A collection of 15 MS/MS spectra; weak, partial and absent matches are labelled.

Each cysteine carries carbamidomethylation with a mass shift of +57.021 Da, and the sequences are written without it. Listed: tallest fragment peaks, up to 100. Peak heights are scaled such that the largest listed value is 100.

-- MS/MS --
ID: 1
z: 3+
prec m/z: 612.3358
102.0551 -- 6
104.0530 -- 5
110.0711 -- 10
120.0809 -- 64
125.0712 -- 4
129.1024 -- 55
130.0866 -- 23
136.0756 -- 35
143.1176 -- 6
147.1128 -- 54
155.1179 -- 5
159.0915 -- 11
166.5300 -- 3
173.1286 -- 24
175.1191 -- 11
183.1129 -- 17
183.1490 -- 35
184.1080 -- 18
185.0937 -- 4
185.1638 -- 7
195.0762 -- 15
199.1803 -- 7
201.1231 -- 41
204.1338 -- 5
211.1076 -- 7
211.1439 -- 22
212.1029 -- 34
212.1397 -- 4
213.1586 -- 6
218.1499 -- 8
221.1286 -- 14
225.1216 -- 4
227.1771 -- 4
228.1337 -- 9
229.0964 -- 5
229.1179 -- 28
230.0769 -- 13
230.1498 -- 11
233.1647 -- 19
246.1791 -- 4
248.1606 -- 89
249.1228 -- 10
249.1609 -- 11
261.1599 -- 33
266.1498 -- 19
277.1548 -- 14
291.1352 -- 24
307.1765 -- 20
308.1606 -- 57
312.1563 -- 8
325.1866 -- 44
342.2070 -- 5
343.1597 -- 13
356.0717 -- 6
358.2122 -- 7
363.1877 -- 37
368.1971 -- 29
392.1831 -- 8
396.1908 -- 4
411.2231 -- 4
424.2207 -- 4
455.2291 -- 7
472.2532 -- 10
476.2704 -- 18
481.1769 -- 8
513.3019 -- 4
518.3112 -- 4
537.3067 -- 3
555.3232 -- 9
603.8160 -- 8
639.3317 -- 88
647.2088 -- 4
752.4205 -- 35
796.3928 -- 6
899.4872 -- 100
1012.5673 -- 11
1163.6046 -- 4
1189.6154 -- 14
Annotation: -
Putative peptide: no reliable match

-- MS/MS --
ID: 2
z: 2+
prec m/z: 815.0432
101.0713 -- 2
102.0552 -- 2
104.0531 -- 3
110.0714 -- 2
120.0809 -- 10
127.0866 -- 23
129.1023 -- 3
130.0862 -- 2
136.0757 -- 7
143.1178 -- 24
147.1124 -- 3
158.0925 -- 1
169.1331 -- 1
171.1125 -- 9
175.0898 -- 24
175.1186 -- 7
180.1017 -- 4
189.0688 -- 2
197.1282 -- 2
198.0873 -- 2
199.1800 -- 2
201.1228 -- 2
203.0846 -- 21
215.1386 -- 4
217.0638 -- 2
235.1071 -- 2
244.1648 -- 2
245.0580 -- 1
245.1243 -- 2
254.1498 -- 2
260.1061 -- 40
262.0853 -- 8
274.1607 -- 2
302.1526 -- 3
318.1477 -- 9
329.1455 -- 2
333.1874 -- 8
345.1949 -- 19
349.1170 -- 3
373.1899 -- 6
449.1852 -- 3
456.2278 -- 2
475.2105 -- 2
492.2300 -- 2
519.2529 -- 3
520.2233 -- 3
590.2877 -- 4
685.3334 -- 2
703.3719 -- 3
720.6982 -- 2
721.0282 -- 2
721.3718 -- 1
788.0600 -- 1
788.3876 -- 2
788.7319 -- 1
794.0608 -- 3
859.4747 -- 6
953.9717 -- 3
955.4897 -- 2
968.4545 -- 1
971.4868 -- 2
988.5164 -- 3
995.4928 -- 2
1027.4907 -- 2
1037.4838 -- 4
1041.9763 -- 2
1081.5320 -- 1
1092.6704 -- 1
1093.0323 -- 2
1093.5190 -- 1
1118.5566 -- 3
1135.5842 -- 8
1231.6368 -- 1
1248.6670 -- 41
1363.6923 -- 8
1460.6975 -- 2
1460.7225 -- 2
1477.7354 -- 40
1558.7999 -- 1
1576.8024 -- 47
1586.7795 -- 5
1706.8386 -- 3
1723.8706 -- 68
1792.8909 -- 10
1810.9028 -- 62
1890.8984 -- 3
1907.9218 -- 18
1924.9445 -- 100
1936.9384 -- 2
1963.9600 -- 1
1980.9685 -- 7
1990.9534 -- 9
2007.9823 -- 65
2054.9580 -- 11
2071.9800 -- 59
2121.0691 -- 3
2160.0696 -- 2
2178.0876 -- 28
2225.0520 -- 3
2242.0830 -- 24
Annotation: -
Putative peptide: not identified

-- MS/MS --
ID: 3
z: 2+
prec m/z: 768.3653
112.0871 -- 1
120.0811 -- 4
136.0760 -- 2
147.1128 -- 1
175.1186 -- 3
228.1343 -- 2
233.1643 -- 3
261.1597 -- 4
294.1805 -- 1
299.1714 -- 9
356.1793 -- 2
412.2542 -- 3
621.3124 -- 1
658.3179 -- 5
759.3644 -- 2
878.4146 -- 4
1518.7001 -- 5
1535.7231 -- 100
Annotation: -
Putative peptide: none found

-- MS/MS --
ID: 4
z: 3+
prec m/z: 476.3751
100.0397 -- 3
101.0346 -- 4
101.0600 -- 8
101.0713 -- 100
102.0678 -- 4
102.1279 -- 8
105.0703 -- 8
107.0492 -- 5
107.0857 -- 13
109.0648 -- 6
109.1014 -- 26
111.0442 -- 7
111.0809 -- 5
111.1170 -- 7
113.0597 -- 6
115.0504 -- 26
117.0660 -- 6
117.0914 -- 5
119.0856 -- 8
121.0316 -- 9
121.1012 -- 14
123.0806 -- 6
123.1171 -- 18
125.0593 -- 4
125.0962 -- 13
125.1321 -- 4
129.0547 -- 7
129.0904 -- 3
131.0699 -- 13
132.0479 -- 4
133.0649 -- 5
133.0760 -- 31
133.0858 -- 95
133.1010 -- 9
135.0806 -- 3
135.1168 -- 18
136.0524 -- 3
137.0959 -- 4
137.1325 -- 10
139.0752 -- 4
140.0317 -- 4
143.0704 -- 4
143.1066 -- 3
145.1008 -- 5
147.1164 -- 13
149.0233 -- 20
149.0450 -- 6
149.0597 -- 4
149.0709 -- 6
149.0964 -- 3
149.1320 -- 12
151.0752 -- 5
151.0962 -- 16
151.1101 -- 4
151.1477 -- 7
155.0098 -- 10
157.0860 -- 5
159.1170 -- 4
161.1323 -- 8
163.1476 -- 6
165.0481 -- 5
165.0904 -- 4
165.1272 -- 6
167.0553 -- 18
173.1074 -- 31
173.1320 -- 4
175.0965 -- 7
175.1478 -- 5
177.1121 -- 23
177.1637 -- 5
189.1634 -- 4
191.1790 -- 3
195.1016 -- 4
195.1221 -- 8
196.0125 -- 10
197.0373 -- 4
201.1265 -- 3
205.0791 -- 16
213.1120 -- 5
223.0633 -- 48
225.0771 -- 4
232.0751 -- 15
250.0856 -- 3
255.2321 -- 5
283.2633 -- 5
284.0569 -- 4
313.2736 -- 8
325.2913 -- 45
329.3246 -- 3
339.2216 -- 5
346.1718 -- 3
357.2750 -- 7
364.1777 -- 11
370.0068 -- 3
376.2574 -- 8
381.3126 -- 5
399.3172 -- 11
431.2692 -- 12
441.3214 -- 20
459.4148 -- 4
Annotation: -
Putative peptide: none found

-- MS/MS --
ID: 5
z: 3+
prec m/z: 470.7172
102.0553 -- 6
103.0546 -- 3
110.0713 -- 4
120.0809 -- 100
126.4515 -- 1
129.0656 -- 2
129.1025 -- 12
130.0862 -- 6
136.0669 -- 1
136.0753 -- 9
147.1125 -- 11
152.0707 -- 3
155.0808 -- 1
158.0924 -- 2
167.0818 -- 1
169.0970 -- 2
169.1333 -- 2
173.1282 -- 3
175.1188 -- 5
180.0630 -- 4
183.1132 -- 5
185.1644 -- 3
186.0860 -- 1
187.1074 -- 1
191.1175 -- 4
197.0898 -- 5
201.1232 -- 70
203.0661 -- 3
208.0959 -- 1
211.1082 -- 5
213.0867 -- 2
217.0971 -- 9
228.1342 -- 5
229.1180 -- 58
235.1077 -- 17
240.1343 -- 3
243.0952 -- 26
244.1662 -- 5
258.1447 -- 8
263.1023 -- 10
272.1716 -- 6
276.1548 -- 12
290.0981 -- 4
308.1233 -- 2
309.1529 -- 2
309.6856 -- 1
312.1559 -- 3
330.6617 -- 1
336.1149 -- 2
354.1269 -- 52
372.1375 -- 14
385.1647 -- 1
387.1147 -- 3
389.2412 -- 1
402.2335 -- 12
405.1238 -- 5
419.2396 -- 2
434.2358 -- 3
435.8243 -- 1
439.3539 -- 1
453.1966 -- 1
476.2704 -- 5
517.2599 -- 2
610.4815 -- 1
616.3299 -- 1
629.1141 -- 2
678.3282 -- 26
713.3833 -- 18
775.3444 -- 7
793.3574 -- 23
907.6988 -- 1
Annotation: -
Putative peptide: not identified

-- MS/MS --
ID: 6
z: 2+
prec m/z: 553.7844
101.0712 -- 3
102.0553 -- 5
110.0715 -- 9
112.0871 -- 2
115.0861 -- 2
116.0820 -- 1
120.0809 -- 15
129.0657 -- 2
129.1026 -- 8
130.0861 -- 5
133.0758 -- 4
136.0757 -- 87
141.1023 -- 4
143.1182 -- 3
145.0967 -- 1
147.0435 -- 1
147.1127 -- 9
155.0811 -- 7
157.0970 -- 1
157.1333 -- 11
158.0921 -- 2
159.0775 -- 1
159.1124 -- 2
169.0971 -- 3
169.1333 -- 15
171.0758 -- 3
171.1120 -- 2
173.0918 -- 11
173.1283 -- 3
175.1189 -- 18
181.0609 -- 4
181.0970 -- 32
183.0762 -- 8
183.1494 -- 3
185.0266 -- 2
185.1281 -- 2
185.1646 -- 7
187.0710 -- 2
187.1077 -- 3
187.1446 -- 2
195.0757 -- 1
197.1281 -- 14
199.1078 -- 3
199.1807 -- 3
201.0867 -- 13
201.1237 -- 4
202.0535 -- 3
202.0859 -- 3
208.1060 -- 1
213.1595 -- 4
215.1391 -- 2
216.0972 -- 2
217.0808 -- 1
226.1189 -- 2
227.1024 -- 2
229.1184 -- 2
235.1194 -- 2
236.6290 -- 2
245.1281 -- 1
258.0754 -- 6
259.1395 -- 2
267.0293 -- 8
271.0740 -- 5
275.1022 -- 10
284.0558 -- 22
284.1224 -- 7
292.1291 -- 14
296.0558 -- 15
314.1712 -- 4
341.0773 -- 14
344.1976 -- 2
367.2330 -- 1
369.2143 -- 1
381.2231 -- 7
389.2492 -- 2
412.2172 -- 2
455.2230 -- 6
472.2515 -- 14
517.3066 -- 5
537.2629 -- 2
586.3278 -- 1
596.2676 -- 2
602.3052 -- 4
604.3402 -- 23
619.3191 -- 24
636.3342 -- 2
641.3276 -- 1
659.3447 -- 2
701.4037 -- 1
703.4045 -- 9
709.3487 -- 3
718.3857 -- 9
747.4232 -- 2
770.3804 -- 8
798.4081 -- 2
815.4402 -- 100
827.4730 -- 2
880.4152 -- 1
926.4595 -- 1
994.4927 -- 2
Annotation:
- 175.12: y1 +R
- 472.25: y4 +PAE
- 236.63: y4++
- 619.32: y5 +F
- 718.39: y6 +V
- 815.44: y7 +P
- 292.13: b2 +YQ
- 158.09: y1-NH3
- 455.22: y4-NH3
- 798.41: y7-NH3
- 275.10: b2-NH3
- 141.10: internal PA-CO
- 169.10: internal PA
- 169.13: internal PV-CO
- 173.09: internal AE-CO
- 183.08: internal AE-H2O
- 197.13: internal PV
- 201.09: internal AE
- 226.12: internal QP
- 245.13: internal FP
- 344.20: internal PVF
- 641.33: internal PVFPAE
- 101.07: Q immonium
- 102.06: E immonium
- 112.09: R-NH3 immonium
- 120.08: F immonium
- 136.08: Y immonium
Putative peptide: YQPVFPAER, 85%

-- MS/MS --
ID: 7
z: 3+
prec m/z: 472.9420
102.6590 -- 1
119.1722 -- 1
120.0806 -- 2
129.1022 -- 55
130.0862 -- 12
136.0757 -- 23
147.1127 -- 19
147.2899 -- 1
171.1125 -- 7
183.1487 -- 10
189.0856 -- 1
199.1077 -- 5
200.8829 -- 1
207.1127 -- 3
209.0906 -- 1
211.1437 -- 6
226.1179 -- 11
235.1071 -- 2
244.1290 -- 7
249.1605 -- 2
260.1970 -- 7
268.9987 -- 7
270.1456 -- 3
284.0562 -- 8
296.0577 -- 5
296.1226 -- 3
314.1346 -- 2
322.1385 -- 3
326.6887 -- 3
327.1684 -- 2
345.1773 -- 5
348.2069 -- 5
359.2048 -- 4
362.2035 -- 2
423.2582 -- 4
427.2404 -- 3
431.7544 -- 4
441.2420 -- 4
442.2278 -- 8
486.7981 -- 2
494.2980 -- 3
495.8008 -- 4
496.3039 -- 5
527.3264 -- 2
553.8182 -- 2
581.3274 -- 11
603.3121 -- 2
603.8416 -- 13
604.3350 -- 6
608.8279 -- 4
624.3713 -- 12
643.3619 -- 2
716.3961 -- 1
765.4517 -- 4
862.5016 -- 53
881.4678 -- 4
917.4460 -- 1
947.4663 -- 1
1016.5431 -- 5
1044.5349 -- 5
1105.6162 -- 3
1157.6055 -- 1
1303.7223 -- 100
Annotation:
- 147.11: y1 +K
- 260.20: y2 +L
- 603.84: y9++
- 1303.72: y10 +P
- 211.14: b2 +IP
- 1044.53: b8
- 129.10: y1-H2O
- 130.09: y1-NH3
- 183.15: a2
- 1016.54: a8
Putative peptide: IPWKMM[Oxidation]LQILK, 40%; IPWKM[Oxidation]MLQILK, 25%

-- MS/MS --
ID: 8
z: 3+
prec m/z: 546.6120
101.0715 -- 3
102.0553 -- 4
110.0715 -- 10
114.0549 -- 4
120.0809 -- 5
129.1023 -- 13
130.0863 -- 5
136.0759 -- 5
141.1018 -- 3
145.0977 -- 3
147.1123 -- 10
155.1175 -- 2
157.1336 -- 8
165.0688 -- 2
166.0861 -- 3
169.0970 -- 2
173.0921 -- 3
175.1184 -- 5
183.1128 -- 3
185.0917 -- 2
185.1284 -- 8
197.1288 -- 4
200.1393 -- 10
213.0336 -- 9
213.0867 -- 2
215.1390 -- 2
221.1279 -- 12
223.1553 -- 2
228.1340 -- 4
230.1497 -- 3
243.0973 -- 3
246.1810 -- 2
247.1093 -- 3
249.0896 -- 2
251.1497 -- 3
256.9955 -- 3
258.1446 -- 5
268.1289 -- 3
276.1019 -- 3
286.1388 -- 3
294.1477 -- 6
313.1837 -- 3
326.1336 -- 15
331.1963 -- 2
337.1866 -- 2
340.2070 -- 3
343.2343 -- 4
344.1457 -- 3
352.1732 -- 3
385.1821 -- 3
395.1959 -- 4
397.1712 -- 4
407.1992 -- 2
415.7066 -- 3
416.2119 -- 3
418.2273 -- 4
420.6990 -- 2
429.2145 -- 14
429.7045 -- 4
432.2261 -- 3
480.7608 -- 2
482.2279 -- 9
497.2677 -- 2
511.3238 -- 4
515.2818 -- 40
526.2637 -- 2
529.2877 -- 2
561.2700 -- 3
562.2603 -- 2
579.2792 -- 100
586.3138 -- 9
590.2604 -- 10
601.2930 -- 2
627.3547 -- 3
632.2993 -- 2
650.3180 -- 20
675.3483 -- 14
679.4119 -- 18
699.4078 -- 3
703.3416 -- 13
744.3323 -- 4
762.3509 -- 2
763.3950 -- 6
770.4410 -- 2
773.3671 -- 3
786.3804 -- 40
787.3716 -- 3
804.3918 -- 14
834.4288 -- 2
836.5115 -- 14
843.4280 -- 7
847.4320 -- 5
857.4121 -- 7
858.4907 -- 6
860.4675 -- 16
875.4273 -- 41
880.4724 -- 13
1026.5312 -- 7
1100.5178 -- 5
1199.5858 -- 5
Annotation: -
Putative peptide: no confident match

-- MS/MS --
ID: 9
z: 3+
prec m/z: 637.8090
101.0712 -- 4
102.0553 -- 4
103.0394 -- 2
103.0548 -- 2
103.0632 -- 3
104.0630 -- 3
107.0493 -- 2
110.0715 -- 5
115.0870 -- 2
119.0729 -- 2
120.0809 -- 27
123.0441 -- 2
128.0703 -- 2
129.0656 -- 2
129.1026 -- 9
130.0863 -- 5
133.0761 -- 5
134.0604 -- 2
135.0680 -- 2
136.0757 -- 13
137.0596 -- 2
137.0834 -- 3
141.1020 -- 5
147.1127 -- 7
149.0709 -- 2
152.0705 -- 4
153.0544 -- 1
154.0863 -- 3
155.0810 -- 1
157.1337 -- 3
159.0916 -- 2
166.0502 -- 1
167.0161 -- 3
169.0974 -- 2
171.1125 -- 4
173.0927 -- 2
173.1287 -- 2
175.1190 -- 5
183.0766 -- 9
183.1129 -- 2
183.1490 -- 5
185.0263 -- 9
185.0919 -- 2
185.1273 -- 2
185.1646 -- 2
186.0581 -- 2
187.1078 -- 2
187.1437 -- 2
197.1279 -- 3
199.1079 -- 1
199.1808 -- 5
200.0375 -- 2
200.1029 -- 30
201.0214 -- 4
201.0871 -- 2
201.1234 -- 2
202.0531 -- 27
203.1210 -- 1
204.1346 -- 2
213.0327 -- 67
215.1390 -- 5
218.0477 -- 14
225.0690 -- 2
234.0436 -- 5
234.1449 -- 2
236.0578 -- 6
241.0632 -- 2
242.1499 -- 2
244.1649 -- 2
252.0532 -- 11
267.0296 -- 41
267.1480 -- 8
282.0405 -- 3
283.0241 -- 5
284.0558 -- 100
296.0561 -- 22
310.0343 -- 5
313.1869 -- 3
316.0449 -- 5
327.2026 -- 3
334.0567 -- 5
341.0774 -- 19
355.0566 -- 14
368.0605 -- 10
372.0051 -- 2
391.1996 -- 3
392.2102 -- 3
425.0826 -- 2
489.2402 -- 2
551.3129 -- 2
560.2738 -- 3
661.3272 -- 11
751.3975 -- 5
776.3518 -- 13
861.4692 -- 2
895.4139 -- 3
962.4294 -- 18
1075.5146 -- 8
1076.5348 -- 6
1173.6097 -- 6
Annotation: -
Putative peptide: unidentified

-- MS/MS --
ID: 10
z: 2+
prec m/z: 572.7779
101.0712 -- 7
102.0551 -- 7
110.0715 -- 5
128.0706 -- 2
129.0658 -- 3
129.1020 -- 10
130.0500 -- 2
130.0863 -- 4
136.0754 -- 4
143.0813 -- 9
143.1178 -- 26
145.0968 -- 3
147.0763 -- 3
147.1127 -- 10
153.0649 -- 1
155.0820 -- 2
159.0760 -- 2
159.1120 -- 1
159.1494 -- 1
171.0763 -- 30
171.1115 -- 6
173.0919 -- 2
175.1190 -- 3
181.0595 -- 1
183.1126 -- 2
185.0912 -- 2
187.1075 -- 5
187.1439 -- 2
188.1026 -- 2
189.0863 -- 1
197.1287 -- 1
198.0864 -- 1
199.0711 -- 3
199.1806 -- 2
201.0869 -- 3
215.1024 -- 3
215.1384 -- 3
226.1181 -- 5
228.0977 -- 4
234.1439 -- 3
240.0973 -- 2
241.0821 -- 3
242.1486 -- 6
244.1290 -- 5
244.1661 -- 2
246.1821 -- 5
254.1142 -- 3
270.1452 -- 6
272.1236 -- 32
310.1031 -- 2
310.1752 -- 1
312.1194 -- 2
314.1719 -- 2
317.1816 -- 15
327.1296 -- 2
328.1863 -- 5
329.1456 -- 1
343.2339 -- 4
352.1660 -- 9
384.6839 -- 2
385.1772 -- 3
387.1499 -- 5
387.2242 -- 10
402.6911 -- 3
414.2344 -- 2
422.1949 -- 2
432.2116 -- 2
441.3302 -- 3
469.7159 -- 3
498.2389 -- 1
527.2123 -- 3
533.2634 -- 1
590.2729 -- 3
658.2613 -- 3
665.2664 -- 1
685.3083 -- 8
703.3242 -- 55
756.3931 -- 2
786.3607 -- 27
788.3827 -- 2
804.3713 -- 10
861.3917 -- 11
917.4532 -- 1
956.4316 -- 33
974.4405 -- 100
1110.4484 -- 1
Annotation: -
Putative peptide: unidentified

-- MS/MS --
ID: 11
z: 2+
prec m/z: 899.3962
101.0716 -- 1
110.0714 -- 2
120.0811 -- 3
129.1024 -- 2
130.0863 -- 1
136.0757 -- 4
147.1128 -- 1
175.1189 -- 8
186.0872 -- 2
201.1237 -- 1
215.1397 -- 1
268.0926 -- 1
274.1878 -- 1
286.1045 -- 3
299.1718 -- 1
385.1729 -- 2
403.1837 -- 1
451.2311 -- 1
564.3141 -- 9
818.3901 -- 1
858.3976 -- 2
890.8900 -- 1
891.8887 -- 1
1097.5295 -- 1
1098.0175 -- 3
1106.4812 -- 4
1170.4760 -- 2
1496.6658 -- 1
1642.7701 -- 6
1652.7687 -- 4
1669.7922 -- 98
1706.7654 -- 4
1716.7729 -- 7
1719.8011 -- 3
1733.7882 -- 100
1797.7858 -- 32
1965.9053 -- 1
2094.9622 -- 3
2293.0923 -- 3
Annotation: -
Putative peptide: unidentified

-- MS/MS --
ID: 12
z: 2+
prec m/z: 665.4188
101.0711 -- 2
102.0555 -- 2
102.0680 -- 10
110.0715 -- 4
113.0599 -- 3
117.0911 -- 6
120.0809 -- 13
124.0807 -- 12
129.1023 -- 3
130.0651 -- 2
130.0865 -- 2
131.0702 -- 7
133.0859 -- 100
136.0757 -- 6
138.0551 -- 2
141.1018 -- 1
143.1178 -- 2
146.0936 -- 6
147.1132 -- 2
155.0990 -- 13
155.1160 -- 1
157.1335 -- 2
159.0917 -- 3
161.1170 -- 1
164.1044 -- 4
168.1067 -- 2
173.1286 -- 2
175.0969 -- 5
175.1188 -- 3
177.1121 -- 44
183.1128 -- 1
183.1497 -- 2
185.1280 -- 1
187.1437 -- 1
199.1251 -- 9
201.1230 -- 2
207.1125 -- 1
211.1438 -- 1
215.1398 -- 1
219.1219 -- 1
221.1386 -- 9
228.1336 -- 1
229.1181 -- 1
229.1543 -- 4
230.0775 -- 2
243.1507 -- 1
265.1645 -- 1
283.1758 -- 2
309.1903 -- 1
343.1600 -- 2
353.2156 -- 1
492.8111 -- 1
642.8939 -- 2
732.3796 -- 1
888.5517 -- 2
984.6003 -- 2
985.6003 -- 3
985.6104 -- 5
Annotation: -
Putative peptide: unknown

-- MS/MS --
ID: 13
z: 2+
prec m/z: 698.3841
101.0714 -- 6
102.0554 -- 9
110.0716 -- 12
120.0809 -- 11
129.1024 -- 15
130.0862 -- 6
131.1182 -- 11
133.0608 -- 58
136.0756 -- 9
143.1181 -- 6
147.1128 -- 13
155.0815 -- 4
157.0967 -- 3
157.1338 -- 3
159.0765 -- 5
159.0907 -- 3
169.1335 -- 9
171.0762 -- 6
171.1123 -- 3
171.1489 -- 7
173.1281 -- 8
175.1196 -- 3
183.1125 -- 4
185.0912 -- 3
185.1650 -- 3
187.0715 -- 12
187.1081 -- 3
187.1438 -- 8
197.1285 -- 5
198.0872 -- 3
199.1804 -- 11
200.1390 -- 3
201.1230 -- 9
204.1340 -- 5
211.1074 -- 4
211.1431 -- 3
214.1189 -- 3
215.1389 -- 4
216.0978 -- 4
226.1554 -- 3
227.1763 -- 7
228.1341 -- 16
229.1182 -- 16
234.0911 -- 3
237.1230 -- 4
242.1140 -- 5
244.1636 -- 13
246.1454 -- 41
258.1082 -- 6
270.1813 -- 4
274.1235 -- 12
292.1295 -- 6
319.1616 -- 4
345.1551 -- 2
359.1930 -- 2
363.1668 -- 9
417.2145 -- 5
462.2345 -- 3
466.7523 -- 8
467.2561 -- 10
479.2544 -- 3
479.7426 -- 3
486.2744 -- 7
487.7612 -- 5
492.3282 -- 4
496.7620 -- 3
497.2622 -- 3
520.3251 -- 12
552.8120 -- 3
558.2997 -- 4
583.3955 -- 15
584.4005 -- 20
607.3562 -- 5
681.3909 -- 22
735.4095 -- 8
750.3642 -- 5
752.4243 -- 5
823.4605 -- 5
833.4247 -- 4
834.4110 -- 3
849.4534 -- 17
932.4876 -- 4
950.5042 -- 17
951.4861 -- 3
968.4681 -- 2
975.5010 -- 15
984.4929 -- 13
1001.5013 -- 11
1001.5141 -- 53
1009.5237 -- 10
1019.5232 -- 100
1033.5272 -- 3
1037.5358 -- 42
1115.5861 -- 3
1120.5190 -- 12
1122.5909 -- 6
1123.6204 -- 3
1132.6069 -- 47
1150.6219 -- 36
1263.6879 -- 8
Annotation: -
Putative peptide: not identified

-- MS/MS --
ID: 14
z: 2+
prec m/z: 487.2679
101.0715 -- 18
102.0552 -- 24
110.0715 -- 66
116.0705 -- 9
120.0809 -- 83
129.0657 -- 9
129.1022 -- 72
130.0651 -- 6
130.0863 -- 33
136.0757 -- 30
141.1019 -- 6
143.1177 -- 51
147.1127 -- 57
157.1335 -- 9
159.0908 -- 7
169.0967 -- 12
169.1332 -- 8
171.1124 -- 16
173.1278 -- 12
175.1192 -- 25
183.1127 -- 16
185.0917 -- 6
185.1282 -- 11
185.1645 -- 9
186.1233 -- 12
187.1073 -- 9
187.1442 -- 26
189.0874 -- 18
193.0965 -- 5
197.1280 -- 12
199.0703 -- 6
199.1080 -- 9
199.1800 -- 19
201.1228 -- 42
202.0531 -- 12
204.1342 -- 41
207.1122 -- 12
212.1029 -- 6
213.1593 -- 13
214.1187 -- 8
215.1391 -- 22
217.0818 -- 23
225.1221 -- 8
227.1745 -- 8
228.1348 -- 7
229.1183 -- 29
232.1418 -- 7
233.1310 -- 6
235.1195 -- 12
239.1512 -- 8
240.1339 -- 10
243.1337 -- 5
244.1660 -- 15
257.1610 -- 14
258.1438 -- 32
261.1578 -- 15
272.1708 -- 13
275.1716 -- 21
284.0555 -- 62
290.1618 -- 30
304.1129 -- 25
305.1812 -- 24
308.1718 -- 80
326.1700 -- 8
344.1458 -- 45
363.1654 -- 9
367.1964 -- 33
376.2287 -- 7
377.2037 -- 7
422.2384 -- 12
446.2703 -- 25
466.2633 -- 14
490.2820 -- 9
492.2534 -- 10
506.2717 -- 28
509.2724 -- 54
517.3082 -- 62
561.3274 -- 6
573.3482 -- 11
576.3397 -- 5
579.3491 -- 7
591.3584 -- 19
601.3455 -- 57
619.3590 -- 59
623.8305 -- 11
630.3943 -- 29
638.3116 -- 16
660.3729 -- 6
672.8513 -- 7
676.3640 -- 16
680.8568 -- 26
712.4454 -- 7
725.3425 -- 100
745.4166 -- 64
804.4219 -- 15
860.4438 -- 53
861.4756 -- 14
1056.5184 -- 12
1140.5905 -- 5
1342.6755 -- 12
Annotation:
- 175.12: y1 +R
- 446.27: y4 +SAI
- 517.31: y5 +A
- 630.39: y6 +L
- 745.42: y7 +D
- 860.44: y8 +D
- 229.12: b2 +LD
- 344.15: b3 +D
- 201.12: a2
Putative peptide: LDDLASAIR, 90%

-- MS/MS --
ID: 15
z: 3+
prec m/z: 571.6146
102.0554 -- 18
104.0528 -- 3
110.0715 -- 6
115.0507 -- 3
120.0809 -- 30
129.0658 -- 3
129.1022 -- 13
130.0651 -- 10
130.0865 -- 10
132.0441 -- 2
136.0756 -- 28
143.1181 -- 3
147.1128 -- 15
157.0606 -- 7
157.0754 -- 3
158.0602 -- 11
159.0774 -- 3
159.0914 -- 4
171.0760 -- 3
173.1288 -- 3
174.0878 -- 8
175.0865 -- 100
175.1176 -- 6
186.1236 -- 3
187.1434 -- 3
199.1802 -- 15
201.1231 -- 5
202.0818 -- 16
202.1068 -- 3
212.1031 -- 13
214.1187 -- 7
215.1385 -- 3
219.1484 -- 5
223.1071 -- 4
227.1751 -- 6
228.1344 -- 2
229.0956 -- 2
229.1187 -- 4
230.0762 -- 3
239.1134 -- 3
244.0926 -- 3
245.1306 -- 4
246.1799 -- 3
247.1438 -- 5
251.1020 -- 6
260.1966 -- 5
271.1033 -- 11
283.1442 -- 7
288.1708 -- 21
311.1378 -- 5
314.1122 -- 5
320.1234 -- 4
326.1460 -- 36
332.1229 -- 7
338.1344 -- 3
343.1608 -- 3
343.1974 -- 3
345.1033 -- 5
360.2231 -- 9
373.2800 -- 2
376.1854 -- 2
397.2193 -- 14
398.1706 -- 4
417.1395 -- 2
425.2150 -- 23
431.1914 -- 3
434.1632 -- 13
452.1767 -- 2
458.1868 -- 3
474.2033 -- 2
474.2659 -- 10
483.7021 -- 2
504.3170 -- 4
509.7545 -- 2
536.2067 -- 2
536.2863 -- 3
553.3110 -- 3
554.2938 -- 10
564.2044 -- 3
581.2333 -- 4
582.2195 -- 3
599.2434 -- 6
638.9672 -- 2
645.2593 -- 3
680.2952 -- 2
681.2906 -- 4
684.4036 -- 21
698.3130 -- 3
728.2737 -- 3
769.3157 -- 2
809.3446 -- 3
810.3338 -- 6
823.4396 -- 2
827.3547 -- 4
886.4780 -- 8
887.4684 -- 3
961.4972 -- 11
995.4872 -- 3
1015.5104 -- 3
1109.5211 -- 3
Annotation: -
Putative peptide: none found

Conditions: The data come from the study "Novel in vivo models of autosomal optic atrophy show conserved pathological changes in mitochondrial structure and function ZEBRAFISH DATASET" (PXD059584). The sample derives from Danio rerio. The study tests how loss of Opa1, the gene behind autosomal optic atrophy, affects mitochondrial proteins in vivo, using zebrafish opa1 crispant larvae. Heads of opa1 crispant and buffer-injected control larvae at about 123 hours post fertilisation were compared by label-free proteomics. Proteins were proteolysed with trypsin. Measured on Q Exactive. Peaks come from MaxQuant's processed lists, in which most multiply charged fragments are given as 1+.